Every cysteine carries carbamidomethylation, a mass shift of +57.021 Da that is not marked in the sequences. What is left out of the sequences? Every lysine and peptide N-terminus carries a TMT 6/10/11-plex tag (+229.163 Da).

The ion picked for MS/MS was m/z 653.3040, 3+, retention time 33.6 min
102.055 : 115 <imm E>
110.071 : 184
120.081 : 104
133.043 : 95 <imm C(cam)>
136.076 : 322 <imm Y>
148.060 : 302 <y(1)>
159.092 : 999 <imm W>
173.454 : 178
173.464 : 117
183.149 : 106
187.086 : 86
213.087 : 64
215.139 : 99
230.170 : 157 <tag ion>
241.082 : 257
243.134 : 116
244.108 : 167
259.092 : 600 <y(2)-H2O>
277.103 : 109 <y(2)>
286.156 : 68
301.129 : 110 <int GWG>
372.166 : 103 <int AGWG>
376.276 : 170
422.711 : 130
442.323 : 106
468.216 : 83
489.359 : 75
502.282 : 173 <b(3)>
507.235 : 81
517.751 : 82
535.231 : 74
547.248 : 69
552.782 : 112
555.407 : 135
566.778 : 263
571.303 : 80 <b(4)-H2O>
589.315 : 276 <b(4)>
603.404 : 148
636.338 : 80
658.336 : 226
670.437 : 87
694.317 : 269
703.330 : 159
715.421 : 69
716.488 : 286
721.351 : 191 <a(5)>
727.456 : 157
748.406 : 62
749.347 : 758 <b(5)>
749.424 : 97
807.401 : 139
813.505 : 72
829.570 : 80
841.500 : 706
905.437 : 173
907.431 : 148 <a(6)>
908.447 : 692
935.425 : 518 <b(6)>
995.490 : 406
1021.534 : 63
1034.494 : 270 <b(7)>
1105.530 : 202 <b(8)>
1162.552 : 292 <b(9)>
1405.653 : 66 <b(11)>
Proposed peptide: GSQSCWVAGWGYIEE (99%)
Mods: only the fixed ones | Chemical formula: C85[13C]4H125N20[15N]O27S | Calculated mass: 1956.8879 Da | Precursor mass error: +1.2 ppm | Explained intensity: 46% | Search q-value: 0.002 | Protein: Acrosin (ACR, P10323) | Location: 173-187 | Taxon: Homo sapiens | Observed mass: 1956.890 Da

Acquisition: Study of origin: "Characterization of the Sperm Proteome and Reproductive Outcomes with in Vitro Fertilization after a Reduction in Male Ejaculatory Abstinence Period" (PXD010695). Sample: Homo sapiens. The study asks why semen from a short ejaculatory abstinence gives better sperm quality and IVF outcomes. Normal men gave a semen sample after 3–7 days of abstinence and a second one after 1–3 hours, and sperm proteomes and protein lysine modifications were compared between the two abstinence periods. Sample conditions: material: sperm from semen; clinical group: normal. Enzyme used for proteolysis: trypsin. Data were collected with HCD fragmentation on Orbitrap Fusion.